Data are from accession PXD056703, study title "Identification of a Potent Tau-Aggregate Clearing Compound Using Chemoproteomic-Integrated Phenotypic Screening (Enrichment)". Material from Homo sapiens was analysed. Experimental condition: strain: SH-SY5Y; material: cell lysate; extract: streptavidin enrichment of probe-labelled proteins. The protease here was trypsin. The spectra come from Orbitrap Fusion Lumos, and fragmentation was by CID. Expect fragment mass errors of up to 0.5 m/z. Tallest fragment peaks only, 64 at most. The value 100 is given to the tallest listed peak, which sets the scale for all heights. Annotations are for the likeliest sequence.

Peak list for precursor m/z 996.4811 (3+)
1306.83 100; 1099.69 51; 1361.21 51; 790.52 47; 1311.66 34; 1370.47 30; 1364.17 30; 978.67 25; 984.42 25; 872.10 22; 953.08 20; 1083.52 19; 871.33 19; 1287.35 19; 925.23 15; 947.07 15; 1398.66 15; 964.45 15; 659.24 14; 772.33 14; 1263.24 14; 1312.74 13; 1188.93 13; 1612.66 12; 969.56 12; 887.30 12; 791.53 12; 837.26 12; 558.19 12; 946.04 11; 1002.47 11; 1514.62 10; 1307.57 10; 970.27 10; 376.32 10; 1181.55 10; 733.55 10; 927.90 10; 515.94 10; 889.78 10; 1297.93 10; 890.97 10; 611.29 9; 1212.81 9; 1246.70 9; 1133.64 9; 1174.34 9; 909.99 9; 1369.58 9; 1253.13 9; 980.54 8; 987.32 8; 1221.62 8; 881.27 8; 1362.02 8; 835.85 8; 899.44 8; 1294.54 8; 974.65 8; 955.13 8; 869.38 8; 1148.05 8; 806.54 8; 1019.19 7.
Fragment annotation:
  1306.83 b22²⁺
  1099.69 b20²⁺
  790.52 y5
  1311.66 b12
  1364.17 b23²⁺
  953.08 y15²⁺
  1083.52 b10
  871.33 b16²⁺
  1287.35 y21²⁺
  1398.66 b13
  1312.74 b12 13C
  1612.66 b15
  791.53 y5 13C
  376.32 y3
  733.55 y4
  927.90 b17²⁺
  611.29 b6
  1246.70 y9
  1133.64 y8
Candidate sequences:
1) DGELPVEDDIDLSDVELDDLGK(+229.16)DEL (99%)
Mods: a TMT 6/10/11-plex tag on K22
Formula: C124[13C]4H204N27[15N]O53
Calculated mass: 2986.4233 Da
Precursor error: -0.6 ppm
Matched intensity: 45%
Bond coverage: 12 of 24
Precursor neutral mass: 2986.421 Da
Order not shown by the fragments: D1-L4, P5-V6, E7-I10, D11-L12, D14-V15, D18-L20, E24-L25